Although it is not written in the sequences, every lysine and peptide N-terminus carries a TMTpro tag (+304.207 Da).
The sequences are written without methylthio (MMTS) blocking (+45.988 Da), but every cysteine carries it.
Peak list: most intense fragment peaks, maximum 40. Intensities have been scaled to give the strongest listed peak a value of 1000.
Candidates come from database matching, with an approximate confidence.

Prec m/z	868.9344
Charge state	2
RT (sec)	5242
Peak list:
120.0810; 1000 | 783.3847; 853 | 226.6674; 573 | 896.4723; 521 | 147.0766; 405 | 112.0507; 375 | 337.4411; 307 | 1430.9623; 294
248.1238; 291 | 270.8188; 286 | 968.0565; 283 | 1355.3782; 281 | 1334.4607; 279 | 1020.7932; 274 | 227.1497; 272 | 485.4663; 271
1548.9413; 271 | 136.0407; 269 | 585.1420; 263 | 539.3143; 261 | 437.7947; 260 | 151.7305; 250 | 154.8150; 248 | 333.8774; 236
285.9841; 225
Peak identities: 147.0766 -> y1 +Q, 248.1238 -> y2 +T, 539.3143 -> b2 +YA, 783.3847 -> b4 +ED, 896.4723 -> b5 +I, 120.0810 -> immonium F
What it could be: {"YAEDIFGELFTQ": "85%"}
Molecular formula: C75[13C]7H118N14[15N]2O25 | Calculated monoisotopic mass: 1735.8630 Da | Precursor error: -5.0 ppm | Bonds covered: 5 of 11 | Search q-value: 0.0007 | Protein: Actin-binding protein WASF2 (WASF2, Q9Y6W5) | Taxon: Homo sapiens | Neutral mass: 1735.854 Da | Termini: one end was not made by the enzyme

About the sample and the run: The sample originates from Homo sapiens. Conditions of this sample: strain: LNCaP; material: nuclear lysate. The proteins were cleaved with trypsin. Data were collected with HCD fragmentation on Orbitrap Exploris 480.